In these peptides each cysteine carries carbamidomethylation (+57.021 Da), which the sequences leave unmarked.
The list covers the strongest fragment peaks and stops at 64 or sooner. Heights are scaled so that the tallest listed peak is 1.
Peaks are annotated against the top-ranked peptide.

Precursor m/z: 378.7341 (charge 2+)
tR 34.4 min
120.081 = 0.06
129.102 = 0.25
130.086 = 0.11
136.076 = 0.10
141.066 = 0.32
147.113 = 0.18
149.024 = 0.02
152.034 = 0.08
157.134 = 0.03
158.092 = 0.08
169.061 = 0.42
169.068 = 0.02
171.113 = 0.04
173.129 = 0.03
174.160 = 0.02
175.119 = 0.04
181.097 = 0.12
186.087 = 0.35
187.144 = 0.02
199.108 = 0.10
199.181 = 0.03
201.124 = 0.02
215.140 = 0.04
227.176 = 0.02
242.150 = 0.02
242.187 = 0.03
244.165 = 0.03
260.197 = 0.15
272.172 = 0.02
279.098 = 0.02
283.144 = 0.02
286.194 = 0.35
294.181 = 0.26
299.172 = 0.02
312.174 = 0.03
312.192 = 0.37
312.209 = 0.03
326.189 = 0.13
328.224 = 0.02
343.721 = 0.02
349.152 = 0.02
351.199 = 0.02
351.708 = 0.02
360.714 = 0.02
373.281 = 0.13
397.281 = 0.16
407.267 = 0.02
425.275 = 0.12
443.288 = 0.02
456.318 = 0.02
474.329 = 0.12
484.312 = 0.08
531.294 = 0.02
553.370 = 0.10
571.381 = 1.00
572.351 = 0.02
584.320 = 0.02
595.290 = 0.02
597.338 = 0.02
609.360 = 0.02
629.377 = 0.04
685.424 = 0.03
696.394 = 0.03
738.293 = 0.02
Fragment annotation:
- y1 +K, 147.113
- y2 +I, 260.197
- y3 +L, 373.281
- y4 +T, 474.329
- y5 +P, 571.381
- y5++, 286.194
- y6 +N, 685.424
- b2 +AN, 186.087
- y1-H2O, 129.102
- y1-NH3, 130.086
- y2-H2O, 242.187
- y4-H2O, 456.318
- y5-H2O, 553.370
- b2-NH3, 169.061
- a2, 158.092
- int. PT-CO, 171.113
- int. PT-H2O, 181.097
- int. TL-CO, 187.144
- int. PT, 199.108
- int. LI-CO, 199.181
- int. TL, 215.140
- int. LI, 227.176
- int. PTL-H2O, 294.181
- int. PTL, 312.192
- int. TLI, 328.224
- int. PTLI, 425.275
Candidate peptides:
* ANPTLIK | confident
Molecular formula: C34H61N9O10 | Monoisotopic mass: 755.4541 Da | Share of listed intensity explained: 73% | Backbone bonds with an ion: 6 of 6 | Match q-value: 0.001 | Measured neutral mass: 755.454 Da | Residues whose order the peaks leave open: none

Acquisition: Derived from Candida albicans. Experimental condition: strain: SC5314; material: biofilm-derived extracellular vesicles; medium: RPMI 1640 with HEPES; time: 48 h biofilm growth. Peptides were generated by digestion with trypsin. Data acquired on Q Exactive HF.